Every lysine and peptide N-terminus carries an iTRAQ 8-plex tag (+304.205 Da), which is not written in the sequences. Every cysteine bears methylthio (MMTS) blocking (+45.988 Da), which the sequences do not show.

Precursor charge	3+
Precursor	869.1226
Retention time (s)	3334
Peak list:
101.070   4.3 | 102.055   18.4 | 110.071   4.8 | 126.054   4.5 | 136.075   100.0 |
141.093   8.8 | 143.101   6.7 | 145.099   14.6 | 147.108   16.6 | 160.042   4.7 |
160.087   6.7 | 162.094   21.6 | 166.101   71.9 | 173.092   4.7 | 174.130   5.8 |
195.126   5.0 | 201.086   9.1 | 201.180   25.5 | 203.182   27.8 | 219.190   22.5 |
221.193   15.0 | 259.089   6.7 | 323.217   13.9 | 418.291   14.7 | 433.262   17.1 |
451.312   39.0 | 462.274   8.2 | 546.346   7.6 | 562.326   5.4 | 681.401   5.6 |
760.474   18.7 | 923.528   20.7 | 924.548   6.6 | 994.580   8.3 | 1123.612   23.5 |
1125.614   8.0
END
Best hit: QLTIYAEYFGSAEFTEK [90%]
Mods: only the fixed ones; Formula: C107[13C]14H181N25[15N]2O36; Bond coverage: 8 of 16; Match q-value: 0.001; Observed mass: 2604.346 Da; Residues whose order the peaks leave open: T3-I4, Y8-F14, T15-E16
Fragment assignments: immonium Y (136.075), y1 (451.312), b7 (1123.612), b5 (923.528), b4 (760.474), immonium E (102.055), b1 (433.262), b6 (994.580), b2 (546.346), y3 (681.401), immonium Q (101.070)

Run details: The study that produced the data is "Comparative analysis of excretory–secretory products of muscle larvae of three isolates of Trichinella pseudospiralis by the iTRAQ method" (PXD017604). The specimen is from Trichinella pseudospiralis. Conditions of this sample: material: excretory-secretory products of muscle larvae; time: muscle larva stage; isolates mixed: USA, Australia, Russia (2 channels each). The digest was prepared with trypsin. Instrument | Q Exactive.